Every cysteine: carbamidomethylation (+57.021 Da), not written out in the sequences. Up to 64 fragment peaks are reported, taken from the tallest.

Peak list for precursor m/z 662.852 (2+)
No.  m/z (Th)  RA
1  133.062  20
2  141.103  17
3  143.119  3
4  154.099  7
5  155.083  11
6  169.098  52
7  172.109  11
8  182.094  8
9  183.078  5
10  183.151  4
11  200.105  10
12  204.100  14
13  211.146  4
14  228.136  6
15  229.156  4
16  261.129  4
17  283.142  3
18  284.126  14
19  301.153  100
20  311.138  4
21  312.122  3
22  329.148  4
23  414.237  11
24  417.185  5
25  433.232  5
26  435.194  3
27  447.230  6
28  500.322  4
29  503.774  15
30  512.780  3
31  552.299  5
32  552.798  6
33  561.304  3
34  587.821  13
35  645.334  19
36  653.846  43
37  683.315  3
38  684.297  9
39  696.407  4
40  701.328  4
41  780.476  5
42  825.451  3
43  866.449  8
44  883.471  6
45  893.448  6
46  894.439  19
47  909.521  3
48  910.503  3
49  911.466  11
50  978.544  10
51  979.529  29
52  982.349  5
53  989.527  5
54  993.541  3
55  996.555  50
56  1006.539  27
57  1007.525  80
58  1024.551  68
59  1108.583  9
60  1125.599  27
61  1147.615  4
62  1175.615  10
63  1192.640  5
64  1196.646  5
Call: QAESERPILPAN
Conf.: 0.99
Modifications: none | Elemental formula: C56H93N17O20 | Calculated mass: 1323.6783 Da | From protein: Microprocessor complex subunit DGCR8 (DGCR8, Q8WYQ5) | Taxon: Homo sapiens | Observed mass: 1323.689 Da
Fragment ions:
133.062 y1
141.103 PA-CO internal
169.098 PA internal
172.109 a2
182.094 b2-H2O
183.078 b2-NH3
183.151 PI-CO internal
200.105 b2
204.100 y2
211.146 PI internal
283.142 y3-H2O
284.126 y3-NH3
301.153 y3
311.138 b3-H2O
312.122 b3-NH3
329.148 b3
414.237 y4
447.230 b8-H2O^2
503.774 b9-H2O^2
512.780 b9^2
552.299 b10-H2O^2
552.798 b10-NH3^2
561.304 b10^2
587.821 b11-H2O^2
653.846 precursor-H2O^2
683.315 b6-H2O
684.297 b6-NH3
701.328 b6
780.476 y7
883.471 a8
893.448 b8-H2O
894.439 b8-NH3
909.521 y8
911.466 b8
978.544 y9-H2O
979.529 y9-NH3
996.555 y9
1006.539 b9-H2O
1007.525 b9-NH3
1024.551 b9
1125.599 y10
1175.615 b11-NH3
1192.640 b11
1196.646 y11

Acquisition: The sample is from Homo sapiens. Fragmentation method: HCD.